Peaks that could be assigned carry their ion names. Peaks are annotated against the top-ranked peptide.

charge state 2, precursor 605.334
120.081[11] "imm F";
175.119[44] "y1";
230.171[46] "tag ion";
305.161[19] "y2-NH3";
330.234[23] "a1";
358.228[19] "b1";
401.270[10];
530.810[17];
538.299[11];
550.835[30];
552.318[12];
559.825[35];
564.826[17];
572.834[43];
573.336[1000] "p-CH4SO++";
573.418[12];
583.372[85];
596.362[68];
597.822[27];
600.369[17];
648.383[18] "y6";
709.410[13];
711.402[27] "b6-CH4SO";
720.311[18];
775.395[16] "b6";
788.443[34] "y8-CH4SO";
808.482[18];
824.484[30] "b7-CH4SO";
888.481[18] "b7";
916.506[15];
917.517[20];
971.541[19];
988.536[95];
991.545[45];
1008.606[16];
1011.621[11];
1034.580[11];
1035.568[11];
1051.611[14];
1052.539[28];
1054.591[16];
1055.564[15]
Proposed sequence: (tmt)-QGM(ox)GVGLFR, 90%
Molecular formula: C50[13C]4H89N14[15N]O14S
Monoisotopic mass: 1208.6539 Da
Bond coverage: 5 of 8
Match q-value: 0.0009
Protein: Small ribosomal subunit protein eS19 (CHLRE_02g106600v5, A8I403)
Precursor neutral mass: 1208.653 Da
Stretches of unproven order: G2-M3, G4-G6

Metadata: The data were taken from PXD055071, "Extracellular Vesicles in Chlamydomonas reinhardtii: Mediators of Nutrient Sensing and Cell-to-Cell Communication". The sample is from Chlamydomonas reinhardtii. Digest: trypsin. The mass spectrometer used was Orbitrap Fusion, with HCD as the fragmentation method.